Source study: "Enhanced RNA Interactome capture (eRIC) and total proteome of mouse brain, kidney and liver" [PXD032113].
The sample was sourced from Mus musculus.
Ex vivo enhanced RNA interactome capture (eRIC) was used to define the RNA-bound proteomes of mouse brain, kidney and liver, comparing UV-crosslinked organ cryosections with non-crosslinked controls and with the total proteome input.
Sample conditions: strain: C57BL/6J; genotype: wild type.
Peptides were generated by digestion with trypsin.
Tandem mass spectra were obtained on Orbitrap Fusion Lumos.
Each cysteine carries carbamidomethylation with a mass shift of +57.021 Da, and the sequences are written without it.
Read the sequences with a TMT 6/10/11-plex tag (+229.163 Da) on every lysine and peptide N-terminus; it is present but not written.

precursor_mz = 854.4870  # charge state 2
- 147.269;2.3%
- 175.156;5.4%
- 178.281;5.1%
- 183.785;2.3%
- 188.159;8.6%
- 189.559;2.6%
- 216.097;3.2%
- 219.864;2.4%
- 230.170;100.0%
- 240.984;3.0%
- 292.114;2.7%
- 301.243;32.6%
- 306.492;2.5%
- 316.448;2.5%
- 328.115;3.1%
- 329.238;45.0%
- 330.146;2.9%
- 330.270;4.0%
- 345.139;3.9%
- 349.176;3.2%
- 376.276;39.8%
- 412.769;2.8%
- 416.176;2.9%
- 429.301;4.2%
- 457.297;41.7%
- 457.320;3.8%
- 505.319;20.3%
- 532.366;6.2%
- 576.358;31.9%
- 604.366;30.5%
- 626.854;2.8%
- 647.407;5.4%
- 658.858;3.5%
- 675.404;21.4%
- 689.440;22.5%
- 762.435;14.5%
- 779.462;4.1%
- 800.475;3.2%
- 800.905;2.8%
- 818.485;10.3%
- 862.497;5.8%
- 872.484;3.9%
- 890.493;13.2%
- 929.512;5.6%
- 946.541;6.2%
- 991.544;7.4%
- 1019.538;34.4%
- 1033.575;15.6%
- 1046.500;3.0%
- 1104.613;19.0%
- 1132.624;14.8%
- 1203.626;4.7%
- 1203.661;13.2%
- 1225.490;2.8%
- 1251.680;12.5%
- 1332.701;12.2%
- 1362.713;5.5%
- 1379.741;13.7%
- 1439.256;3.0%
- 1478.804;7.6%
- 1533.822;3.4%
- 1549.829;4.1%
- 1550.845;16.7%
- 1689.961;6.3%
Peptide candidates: {"VQFASQEIAEK": "about even, 50%", "VQFASQELAEK": "about even, 50%"}
The sequence fits with Ile and with Leu.
Peak assignments (best match):
* 216.097 = int. SQ
* 230.170 = intact tag
* 301.243 = a(1)
* 329.238 = b(1)
* 345.139 = int. SQE
* 376.276 = y(1)
* 416.176 = int. ASQE
* 429.301 = a(2)
* 457.297 = b(2)
* 505.319 = y(2)
* 576.358 = y(3)
* 604.366 = b(3)
* 647.407 = a(4)
* 675.404 = b(4)
* 689.440 = y(4)
* 762.435 = b(5)
* 800.475 = y(5)-H2O
* 818.485 = y(5)
* 862.497 = a(6)
* 872.484 = b(6)-H2O
* 890.493 = b(6)
* 929.512 = y(6)-NH3
* 946.541 = y(6)
* 991.544 = a(7)
* 1019.538 = b(7)
* 1033.575 = y(7)
* 1104.613 = y(8)
* 1132.624 = b(8)
* 1203.661 = b(9)
* 1251.680 = y(9)
* 1332.701 = b(10)
* 1362.713 = y(10)-NH3
* 1379.741 = y(10)